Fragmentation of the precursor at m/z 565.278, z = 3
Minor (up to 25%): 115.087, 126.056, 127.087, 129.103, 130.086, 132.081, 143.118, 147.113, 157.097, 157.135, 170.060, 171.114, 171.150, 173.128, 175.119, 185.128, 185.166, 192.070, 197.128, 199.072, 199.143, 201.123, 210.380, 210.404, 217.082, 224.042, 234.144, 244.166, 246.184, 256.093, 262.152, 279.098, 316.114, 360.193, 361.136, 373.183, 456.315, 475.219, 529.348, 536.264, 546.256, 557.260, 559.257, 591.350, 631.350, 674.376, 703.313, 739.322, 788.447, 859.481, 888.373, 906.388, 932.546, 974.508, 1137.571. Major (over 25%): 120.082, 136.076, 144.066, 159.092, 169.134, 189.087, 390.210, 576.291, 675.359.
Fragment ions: 175.12 (y1 +R), 262.15 (y2 +S), 390.21 (y3 +Q), 576.29 (y4 +W), 675.36 (y5 +V), 788.45 (y6 +I), 859.48 (y7 +A), 974.51 (y8 +N[+0.9840]), 1137.57 (y9 +Y), 217.08 (b2 +DT), 361.14 (b4 +GS), 557.26 (b6 +PV), 906.39 (b9 +YN[+0.9840]A), 373.18 (y3-NH3), 199.07 (b2-H2O), 256.09 (b3-H2O), 888.37 (b9-H2O), 189.09 (a2), 157.14 (internal-AI-CO), 169.13 (internal-PV-CO), 185.13 (internal-AI), 197.13 (internal-PV), 279.10 (internal-YN[+0.9840]), 360.19 (internal-PVY), 475.22 (internal-PVYN[+0.9840]), 546.26 (internal-PVYN[+0.9840]A), 136.08 (Y immonium), 159.09 (W immonium)
Peptide matches:
#1 DTGSPVYN[+0.9840]AIVWQSR (almost certain, 99%)
Modifications: deamidation on N8
Molecular formula: C75H112N20O25
Monoisotopic mass: 1692.8107 Da
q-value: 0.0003
Source protein: Glycerol kinase (glpK, P18157)
Stretches of unproven order: D1-T2, G3-S4, P5-V6

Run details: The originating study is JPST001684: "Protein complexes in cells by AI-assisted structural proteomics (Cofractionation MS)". Biological source: Bacillus subtilis subsp. subtilis str. 168. The sample: strain: 168. Peptides were generated by digestion with trypsin. For these measurements the instrument was Q Exactive.